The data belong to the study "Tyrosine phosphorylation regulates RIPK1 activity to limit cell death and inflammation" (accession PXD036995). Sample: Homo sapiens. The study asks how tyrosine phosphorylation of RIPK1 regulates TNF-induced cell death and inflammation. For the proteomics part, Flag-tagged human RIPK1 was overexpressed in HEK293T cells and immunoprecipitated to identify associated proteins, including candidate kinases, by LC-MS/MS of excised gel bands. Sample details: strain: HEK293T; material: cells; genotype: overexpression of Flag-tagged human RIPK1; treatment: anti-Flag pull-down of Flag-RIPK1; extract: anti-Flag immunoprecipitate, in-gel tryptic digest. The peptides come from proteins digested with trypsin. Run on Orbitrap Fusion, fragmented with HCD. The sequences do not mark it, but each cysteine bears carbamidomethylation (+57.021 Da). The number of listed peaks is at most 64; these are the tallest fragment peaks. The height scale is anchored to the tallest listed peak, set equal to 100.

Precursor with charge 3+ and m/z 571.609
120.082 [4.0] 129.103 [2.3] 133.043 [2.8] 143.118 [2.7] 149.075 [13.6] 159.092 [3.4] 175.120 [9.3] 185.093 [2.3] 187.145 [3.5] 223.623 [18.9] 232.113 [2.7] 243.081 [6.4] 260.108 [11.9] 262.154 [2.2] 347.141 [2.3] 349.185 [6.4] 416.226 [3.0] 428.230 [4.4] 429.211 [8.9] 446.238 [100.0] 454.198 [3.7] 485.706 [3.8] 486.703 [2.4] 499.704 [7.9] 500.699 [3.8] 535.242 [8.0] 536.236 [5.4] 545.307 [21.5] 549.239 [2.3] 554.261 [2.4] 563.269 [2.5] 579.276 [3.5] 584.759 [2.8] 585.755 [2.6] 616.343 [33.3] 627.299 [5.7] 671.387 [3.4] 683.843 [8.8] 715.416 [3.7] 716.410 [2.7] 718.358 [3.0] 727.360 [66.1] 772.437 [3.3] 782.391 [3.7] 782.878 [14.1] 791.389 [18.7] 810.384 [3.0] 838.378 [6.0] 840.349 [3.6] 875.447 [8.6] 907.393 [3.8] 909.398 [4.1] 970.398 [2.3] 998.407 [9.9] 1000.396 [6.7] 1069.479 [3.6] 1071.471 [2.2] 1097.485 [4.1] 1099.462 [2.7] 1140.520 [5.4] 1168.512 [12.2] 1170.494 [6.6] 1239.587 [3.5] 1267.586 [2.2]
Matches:
1. MQSLQLDCVAVPSSR and a sodium ion in place of a proton (+21.982 Da), position not fixed by the fragments: 90%
From protein: Receptor-interacting serine/threonine-protein kinase 1 (RIPK1, Q13546)
Organism: Homo sapiens
Ions assigned:
120.082 [4.0][?] 129.103 [2.3][?] 133.043 [2.8][C(cam) immonium] 143.118 [2.7][?] 149.075 [13.6][?] 159.092 [3.4][?] 175.120 [9.3][y1] 185.093 [2.3][internal PS] 187.145 [3.5][?] 223.623 [18.9][y4^2] 232.113 [2.7][a2] 243.081 [6.4][b2-NH3] 260.108 [11.9][b2] 262.154 [2.2][y2] 347.141 [2.3][b3] 349.185 [6.4][y3] 416.226 [3.0][?] 428.230 [4.4][y4-H2O] 429.211 [8.9][y4-NH3] 446.238 [100.0][y4] 454.198 [3.7][?] 485.706 [3.8][?] 486.703 [2.4][?] 499.704 [7.9][?] 500.699 [3.8][?] 535.242 [8.0][?] 536.236 [5.4][?] 545.307 [21.5][y5] 549.239 [2.3][?] 554.261 [2.4][y10-H2O^2] 563.269 [2.5][y10^2] 579.276 [3.5][?] 584.759 [2.8][?] 585.755 [2.6][?] 616.343 [33.3][y6] 627.299 [5.7][y11^2] 671.387 [3.4][?] 683.843 [8.8][y12^2] 715.416 [3.7][y7] 716.410 [2.7][?] 718.358 [3.0][y13-H2O^2] 727.360 [66.1][y13^2] 772.437 [3.3][?] 782.391 [3.7][y14-H2O^2] 782.878 [14.1][y14-NH3^2] 791.389 [18.7][y14^2] 810.384 [3.0][a7] 838.378 [6.0][b7] 840.349 [3.6][?] 875.447 [8.6][y8] 907.393 [3.8][?] 909.398 [4.1][?] 970.398 [2.3][?] 998.407 [9.9][b8] 1000.396 [6.7][?] 1069.479 [3.6][a9] 1071.471 [2.2][?] 1097.485 [4.1][b9] 1099.462 [2.7][?] 1140.520 [5.4][a10] 1168.512 [12.2][b10] 1170.494 [6.6][?] 1239.587 [3.5][a11] 1267.586 [2.2][b11]